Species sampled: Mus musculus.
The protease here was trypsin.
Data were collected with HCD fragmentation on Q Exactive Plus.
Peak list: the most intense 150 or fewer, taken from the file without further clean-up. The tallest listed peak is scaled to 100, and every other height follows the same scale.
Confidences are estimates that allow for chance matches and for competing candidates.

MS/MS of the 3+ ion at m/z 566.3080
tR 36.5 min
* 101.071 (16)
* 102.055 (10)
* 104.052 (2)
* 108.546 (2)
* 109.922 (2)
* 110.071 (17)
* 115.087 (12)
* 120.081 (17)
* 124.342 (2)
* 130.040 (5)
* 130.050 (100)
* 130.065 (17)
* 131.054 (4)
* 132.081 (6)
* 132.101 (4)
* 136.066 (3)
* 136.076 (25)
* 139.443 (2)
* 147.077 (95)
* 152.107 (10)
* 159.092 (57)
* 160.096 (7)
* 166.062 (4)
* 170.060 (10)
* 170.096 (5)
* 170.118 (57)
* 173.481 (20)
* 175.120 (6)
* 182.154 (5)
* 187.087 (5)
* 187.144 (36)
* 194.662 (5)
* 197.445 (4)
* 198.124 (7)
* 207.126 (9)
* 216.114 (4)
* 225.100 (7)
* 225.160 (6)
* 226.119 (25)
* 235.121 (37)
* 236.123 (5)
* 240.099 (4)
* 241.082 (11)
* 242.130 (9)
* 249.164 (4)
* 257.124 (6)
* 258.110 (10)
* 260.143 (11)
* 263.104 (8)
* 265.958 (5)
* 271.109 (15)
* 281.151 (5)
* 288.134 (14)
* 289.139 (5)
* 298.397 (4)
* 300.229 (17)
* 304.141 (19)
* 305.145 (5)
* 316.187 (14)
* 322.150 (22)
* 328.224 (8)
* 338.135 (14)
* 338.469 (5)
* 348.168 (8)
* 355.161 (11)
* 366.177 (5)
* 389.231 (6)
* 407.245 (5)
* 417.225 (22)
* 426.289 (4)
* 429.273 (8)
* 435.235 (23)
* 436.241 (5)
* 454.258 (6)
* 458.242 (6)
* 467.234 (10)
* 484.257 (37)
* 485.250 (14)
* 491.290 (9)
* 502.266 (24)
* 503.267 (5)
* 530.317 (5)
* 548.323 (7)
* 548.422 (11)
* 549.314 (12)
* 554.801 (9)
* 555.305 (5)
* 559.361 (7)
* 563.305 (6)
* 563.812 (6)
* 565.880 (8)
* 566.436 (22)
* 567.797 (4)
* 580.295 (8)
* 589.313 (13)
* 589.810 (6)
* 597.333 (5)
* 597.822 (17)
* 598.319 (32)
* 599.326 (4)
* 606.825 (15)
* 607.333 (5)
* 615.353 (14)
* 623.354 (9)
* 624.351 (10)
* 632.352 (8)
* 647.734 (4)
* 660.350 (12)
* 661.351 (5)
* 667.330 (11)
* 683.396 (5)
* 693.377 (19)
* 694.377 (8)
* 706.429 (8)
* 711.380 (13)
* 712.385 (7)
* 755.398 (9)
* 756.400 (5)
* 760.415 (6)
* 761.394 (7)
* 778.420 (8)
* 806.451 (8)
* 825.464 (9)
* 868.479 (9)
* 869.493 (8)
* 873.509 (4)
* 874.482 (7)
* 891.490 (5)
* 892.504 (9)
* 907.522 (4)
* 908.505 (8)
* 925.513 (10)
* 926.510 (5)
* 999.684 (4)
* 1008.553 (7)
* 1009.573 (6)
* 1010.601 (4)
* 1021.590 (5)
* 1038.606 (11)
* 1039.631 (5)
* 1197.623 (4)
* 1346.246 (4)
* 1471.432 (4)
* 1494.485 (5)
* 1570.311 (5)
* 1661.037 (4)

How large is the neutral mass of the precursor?
1695.902 Da. Working: subtract the proton mass 1.00728 from the m/z, then multiply by 3.

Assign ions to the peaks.
147.08 y_1 +Q, 598.32 y_10 2+, 288.13 b_2 +WT, 502.27 b_3 +K[+86.0368], 615.35 b_4 +I, 778.42 b_5 +Y, 891.49 b_6 +L, 563.31 b_8 2+ +PH, 606.83 b_9 2+ +S, 130.05 y_1-NH3, 257.12 y_2-H2O, 258.11 y_2-NH3, 355.16 y_3-NH3, 589.31 y_10-H2O 2+, 484.26 b_3-H2O, 597.33 b_4-H2O, 760.42 b_5-H2O, 761.39 b_5-NH3, 874.48 b_6-NH3, 554.80 b_8-NH3 2+, 597.82 b_9-H2O 2+, 260.14 a_2, 304.14 int(PHS-H2O), 322.15 int(PHS), 429.27 int(TK[+86.0368]I), 435.24 int(LPHS), 491.29 int(K[+86.0368]IY), 660.35 int(PHSLPQ), 101.07 imm(Q), 110.07 imm(H), 136.08 imm(Y), 159.09 imm(W), 131.05 y_1-NH3 isotope, 160.10 imm(W) isotope, 289.14 b_2 isotope, 305.15 int(PHS-H2O) isotope, 436.24 int(LPHS) isotope, 503.27 b_3 isotope, 555.31 b_8-NH3 2+ isotope, 563.81 b_8 2+ isotope, 589.81 y_10-H2O 2+ isotope, 661.35 int(PHSLPQ) isotope

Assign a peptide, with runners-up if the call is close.
1) WTK[+86.0368]IYLPHSLPQQ (prob. 90%)

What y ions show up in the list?
y1 and y10.

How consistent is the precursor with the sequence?
Calculated m/z: 566.3068; error: +2.2 ppm.

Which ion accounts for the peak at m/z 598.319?
Peak at m/z 598.319, assigned y_10 2+: the last 10 residues (IYLPHSLPQQ), charge 2+.

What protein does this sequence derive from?
ATP synthase F(0) complex subunit 8 (Mtatp8, P03930), residues 55 to 67 (shared; other genes: 1).